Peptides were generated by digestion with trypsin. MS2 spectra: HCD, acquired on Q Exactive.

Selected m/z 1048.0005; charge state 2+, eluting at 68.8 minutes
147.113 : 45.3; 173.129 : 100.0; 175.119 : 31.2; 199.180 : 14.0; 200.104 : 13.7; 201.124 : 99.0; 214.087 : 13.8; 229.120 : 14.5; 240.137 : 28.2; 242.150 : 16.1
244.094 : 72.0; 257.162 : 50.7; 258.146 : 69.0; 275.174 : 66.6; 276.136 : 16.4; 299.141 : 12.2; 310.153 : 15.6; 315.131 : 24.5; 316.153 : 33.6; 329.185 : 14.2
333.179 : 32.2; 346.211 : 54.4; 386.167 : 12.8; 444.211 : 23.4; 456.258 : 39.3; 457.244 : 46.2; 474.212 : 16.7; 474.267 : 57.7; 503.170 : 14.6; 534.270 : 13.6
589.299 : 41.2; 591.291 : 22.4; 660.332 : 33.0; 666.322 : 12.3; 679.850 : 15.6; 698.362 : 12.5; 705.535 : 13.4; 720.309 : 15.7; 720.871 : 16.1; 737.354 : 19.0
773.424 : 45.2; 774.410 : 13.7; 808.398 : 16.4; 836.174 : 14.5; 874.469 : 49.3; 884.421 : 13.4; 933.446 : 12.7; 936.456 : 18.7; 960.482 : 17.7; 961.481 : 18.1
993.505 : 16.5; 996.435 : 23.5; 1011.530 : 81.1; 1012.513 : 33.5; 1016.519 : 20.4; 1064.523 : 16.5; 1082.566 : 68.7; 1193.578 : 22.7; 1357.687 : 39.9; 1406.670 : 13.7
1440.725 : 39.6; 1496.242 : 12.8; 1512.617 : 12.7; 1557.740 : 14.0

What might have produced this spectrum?
SLDQFM(ox)FQAHTLADQAQK
Match confidence: very strong

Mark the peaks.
[(147.113, "y1"), (173.129, "a2"), (200.104, "int. QA"), (201.124, "b2"), (229.120, "int. LD"), (244.094, "int. DQ"), (257.162, "y2-H2O"), (258.146, "y2-NH3"), (275.174, "y2"), (276.136, "int. QF"), (310.153, "int. AHT"), (315.131, "int. ADQ"), (316.153, "b3"), (329.185, "y3-NH3"), (346.211, "y3"), (386.167, "int. ADQA"), (444.211, "b4"), (456.258, "y4-H2O"), (457.244, "y4-NH3"), (474.267, "y4"), (589.299, "y5"), (660.332, "y6"), (720.309, "b6-H2O"), (773.424, "y7"), (874.469, "y8"), (993.505, "y9-H2O"), (1011.530, "y9"), (1082.566, "y10"), (1357.687, "y12"), (1440.725, "y13-CH4SO"), (1557.740, "b14-CH4SO")]